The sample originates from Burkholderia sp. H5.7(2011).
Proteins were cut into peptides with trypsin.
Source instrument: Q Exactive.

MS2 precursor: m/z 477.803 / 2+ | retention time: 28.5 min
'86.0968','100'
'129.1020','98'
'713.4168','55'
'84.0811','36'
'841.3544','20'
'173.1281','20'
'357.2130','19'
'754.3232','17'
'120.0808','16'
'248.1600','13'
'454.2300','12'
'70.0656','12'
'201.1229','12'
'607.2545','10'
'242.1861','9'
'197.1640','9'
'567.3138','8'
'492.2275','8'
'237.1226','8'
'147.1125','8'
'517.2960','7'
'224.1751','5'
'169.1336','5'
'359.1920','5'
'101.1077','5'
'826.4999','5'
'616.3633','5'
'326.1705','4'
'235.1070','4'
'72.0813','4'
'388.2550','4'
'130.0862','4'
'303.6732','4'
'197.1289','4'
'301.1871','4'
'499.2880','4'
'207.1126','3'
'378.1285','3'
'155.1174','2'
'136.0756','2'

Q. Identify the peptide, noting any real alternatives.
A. KLPVEQLK, confident, 99%

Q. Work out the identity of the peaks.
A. {"70.0656": "Imm-P", "72.0813": "Imm-V", "84.0811": "Imm-K-NH3", "86.0968": "Imm-L/I", "101.1077": "a1", "129.1020": "y1-H2O", "130.0862": "y1-NH3", "147.1125": "y1", "169.1336": "internal-PV-CO", "197.1289": "internal-PV", "224.1751": "b2-H2O", "242.1861": "b2", "326.1705": "internal-PVE", "357.2130": "y6^2+", "388.2550": "y3", "454.2300": "internal-PVEQ", "499.2880": "y4-H2O", "517.2960": "y4", "567.3138": "internal-PVEQL", "616.3633": "y5", "713.4168": "y6", "826.4999": "y7"}
Likely also present: LSFDDETK (2+), giving b2 201.1229, y2 248.1600, y4 492.2275, y5 607.2545, y6 754.3232, y7 841.3544